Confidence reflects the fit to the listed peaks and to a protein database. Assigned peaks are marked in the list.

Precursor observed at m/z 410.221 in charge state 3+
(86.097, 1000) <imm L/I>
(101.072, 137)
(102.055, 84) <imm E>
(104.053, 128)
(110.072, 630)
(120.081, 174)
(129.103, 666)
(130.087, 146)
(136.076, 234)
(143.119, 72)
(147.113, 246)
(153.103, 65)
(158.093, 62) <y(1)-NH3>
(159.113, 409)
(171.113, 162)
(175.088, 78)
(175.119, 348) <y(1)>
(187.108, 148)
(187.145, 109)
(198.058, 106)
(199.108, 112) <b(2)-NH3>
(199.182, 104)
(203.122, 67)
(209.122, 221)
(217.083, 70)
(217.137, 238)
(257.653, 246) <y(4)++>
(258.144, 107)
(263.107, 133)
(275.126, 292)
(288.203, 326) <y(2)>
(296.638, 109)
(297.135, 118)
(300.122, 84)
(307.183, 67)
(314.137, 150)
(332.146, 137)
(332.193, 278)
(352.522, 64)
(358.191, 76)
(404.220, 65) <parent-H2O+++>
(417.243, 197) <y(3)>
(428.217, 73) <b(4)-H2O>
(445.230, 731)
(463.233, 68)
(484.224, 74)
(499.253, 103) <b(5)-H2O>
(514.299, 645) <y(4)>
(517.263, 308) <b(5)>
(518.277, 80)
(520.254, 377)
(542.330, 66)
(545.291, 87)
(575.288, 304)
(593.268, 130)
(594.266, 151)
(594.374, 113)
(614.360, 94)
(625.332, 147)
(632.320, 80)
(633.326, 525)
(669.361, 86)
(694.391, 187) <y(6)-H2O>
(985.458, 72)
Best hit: KSETAPTPELR (confident, 99%)
PTMs: none
Formula: C52H89N15O19
Monoisotopic mass: 1227.6459 Da
Backbone bonds with an ion: 5 of 10
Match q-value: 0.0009
Source protein: Uncharacterized protein (SMACR_01089, A0A8S8ZFK4)
Position in protein: 265-275
Protein's organism: Sordaria macrospora
Neutral mass: 1227.641 Da

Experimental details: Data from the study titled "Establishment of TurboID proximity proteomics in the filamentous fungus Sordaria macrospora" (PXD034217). Sample from Sordaria macrospora. Conditions of this sample: material: mycelium; medium: Sordaria Westergaard's medium with 50 nM biotin and 40 mg/L arginine; time: 4 days growth; treatment: biotin boost 10 µM, 30 min; extract: biotin affinity purification (Strep-Tactin). The sample was digested using trypsin. Data were collected on Q Exactive HF. The software merged each recognised isotope cluster into one peak at charge 1.